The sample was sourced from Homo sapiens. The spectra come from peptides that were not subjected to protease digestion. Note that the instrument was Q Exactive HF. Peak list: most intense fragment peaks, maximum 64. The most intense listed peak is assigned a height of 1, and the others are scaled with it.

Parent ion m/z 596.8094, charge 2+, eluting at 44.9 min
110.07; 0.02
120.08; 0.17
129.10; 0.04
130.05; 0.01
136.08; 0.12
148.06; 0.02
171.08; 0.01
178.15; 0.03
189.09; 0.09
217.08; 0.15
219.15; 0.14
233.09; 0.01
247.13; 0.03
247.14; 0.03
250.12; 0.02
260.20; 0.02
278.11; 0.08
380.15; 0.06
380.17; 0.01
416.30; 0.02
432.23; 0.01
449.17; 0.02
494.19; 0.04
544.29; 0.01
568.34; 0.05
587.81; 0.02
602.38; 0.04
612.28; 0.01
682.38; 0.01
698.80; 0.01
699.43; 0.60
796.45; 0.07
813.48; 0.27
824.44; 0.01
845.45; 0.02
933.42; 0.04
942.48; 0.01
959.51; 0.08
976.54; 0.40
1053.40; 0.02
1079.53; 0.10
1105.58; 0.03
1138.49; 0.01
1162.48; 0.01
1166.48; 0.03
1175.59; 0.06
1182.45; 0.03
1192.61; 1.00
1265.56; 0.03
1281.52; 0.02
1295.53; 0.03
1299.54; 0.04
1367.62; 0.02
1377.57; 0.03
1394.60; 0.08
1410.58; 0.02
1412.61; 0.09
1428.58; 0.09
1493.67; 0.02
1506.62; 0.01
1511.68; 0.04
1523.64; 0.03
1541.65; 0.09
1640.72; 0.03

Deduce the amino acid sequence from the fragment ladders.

Charge 2+ and m/z 596.8094 put the neutral mass of the precursor at 1191.604 Da.

y series (read from the C-terminus; start 19.018, water plus a proton):
y2 260.20: +241.18 = a gap that fits K + L/I (order open)
y3 416.30: +156.10 = R
y4 602.38: +186.08 = W
y5 699.43: +97.05 = P
y6 813.48: +114.05 = N
y7 976.54: +163.06 = Y
y8 1105.58: +129.04 = E
Interval from the last y ion to the full peptide (MH+): 87.03 = S

Here is the b series, read from the N-terminus and starting from a proton (1.007):
b2 217.08: +216.07 = a gap that fits D + T, or E + S (order open)
b3 380.15: +163.07 = Y
b4 494.19: +114.04 = N
b 933.42: +439.23 = residues not identified by this step
Step from the final b ion to the whole peptide (MH+ - H2O): 241.18 = a gap that fits K + L/I (order open)

Together the steps give SEYNPWR<gap 241.18>, with each open stretch written as its mass.

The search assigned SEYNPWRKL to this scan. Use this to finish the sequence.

KL accounts for the 241.18 gap (calc. 241.179).
Its calculated mass is 1191.604 Da, and the precursor gives 1191.604.

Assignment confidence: secure, 99%
Fragment ions:
- 1192.61: precursor
- 699.43: y(5)
- 976.54: y(7)
- 813.48: y(6)
- 217.08: b(2)
- 136.08: imm. Y
- 189.09: a(2)
- 959.51: y(7)-NH3
- 278.11: internal-YN
- 796.45: y(6)-NH3
- 380.15: b(3)
- 568.34: internal-PWRK
- 933.42: b(7)
- 602.38: y(4)
- 494.19: b(4)
- 1105.58: y(8)
- 250.12: internal-YN-CO
- 260.20: y(2)
- 416.30: y(3)
- 587.81: precursor-H2O++
- 544.29: y(8)-H2O++